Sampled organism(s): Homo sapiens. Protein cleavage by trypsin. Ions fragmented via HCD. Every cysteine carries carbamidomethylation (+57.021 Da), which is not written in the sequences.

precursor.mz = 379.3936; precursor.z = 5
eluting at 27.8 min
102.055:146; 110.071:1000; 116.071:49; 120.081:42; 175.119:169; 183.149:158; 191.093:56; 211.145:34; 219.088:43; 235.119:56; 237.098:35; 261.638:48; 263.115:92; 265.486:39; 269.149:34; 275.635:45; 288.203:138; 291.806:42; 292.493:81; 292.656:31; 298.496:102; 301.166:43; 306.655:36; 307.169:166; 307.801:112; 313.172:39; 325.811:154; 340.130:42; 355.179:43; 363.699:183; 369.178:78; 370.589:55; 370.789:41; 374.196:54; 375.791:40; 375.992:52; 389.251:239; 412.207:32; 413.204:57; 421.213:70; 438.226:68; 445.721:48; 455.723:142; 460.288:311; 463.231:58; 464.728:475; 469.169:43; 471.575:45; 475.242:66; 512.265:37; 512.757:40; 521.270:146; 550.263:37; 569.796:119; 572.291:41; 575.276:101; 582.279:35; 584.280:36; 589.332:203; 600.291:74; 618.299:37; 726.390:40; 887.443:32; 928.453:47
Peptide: (+42.01)-THVTHHPISDHEATLR 0.50; or (+42.01)-THVTHHPLSDHEATLR 0.50
Measured neutral mass: 1891.932 Da
Interpreted peaks for the first candidate:
* 102.055 = immonium E
* 110.071 = immonium H
* 116.071 = a1
* 175.119 = y1
* 183.149 = internal PI-28
* 211.145 = internal PI
* 235.119 = internal HP
* 263.115 = b2-18
* 288.203 = y2
* 363.699 = y6^2
* 369.178 = b6-18^2
* 375.791 = precursor-18^5
* 375.992 = precursor-17^5
* 389.251 = y3
* 412.207 = y7-18^2
* 413.204 = internal PISD
* 421.213 = y7^2
* 455.723 = y8-18^2
* 460.288 = y4
* 463.231 = b4-18
* 464.728 = y8^2
* 469.169 = internal SDHE
* 471.575 = y12^3
* 475.242 = internal HVTH
* 512.265 = y9-18^2
* 512.757 = y9-17^2
* 521.270 = y9^2
* 550.263 = internal PISDH
* 569.796 = y10^2
* 575.276 = b10-18^2
* 584.280 = b10^2
* 589.332 = y5
* 600.291 = b5-18
* 618.299 = b5
* 726.390 = y6
* 928.453 = y8